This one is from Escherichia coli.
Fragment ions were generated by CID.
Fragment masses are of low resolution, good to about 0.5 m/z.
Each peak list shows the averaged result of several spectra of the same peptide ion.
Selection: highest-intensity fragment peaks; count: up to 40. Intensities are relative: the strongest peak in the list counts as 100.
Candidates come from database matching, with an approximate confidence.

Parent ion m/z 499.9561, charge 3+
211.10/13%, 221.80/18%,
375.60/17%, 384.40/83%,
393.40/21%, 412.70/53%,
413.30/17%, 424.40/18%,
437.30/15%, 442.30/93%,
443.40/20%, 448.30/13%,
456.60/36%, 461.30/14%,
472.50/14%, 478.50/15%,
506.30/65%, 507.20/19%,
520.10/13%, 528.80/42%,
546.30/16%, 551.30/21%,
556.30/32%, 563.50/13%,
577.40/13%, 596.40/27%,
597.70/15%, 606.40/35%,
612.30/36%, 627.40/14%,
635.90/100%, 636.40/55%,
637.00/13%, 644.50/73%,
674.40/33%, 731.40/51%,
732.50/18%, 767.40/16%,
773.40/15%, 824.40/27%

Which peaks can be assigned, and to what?
211.10 b2, 221.80 y4(2+), 384.40 y7(2+), 412.70 y8(2+), 442.30 y4, 443.40 y4 iso1, 448.30 y9(2+), 506.30 b5, 507.20 b5 iso1, 528.80 b11(2+), 546.30 y11(2+), 556.30 y5, 577.40 b12(2+), 644.50 y13(2+), 674.40 b7, 731.40 b8, 732.50 b8 iso1, 767.40 y7, 824.40 y8

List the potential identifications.
LPPVVPAGPNNPLGR (prob. 0.99)